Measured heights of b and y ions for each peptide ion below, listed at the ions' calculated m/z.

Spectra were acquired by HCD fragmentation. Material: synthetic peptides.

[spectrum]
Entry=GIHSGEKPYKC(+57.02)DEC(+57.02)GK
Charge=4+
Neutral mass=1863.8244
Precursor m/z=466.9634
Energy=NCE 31
> 147.113:251 y1
> 171.113:88 b2
> 204.134:176 y2
> 308.172:238 b3
> 364.165:158 y3
> 384.636:49 y6 2+
> 386.164:495 y9 3+
> 395.204:97 b4
> 428.862:47 y10 3+
> 448.684:104 y7 2+
> 452.225:83 b5
> 458.215:61 b12 3+
> 485.243:40 b9 2+
> 493.208:241 y4
> 519.894:174 y13 3+
> 530.215:198 y8 2+
> 565.580:755 y14 3+
> 578.742:1000 y9 2+
> 581.268:242 b6
> 642.789:183 y10 2+
> 709.363:49 b7
> 735.821:47 y12 2+
> 768.265:344 y6
> 779.337:127 y13 2+
> 896.360:191 y7
> 1059.423:74 y8
> 1156.476:70 y9

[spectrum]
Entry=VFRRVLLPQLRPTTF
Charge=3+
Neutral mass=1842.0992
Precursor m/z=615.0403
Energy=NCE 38
> 166.086:750 y1
> 247.144:41 b2
> 267.134:256 y2
> 280.177:398 b4 2+
> 329.711:104 b5 2+
> 386.253:274 b6 2+
> 403.245:47 b3
> 442.795:331 b7 2+
> 465.234:136 y4
> 480.269:257 y8 2+
> 491.321:58 b8 2+
> 555.351:510 b9 2+
> 611.893:155 b10 2+
> 621.336:108 y5
> 658.415:19 b5
> 689.943:55 b11 2+
> 720.938:43 y12 2+
> 734.420:271 y6
> 862.478:251 y7
> 884.583:22 b7
> 959.531:1000 y8
> 1072.615:84 y9
> 1109.694:15 b9
> 1185.699:34 y10
> 1222.778:17 b10
> 1284.767:33 y11

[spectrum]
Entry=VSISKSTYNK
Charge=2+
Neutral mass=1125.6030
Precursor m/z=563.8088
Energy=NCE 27
> 147.113:175 y1
> 187.108:212 b2
> 261.156:112 y2
> 387.224:83 b4
> 414.217:102 y7 2+
> 424.219:17 y3
> 470.759:599 y8 2+
> 514.275:1000 y9 2+
> 515.319:62 b5
> 525.267:34 y4
> 612.299:297 y5
> 740.394:158 y6
> 827.426:725 y7
> 866.462:83 b8
> 940.510:262 y8
> 980.505:64 b9
> 1027.542:151 y9

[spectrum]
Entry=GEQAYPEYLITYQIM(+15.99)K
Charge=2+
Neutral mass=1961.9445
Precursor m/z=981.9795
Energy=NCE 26
> 147.113:10 y1
> 187.071:76 b2
> 294.148:40 y2
> 315.130:260 b3
> 386.167:539 b4
> 407.232:37 y3
> 535.291:70 y4
> 549.230:438 b5
> 646.283:13 b6
> 698.354:65 y5
> 707.868:95 y11 2+
> 775.326:12 b7
> 789.400:92 y12 2+
> 799.402:160 y6
> 888.948:11 y14 2+
> 912.486:95 y7
> 938.389:19 b8
> 1025.570:76 y8
> 1051.473:21 b9
> 1164.557:19 b10
> 1188.633:47 y9
> 1265.605:6 b11
> 1317.676:27 y10
> 1414.729:1000 y11
> 1428.668:2 b12
> 1577.792:64 y12
> 1648.829:23 y13

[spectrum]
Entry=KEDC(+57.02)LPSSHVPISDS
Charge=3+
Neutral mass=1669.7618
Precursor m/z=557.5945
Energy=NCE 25
> 106.050:444 y1
> 221.077:423 y2
> 308.109:142 y3
> 513.249:64 y10 2+
> 518.246:47 y5
> 527.735:216 b9 2+
> 533.202:147 b4
> 577.269:562 b10 2+
> 625.795:290 b11 2+
> 646.286:151 b5
> 682.337:880 b12 2+
> 725.853:483 b13 2+
> 783.367:1000 b14 2+
> 1153.531:247 b10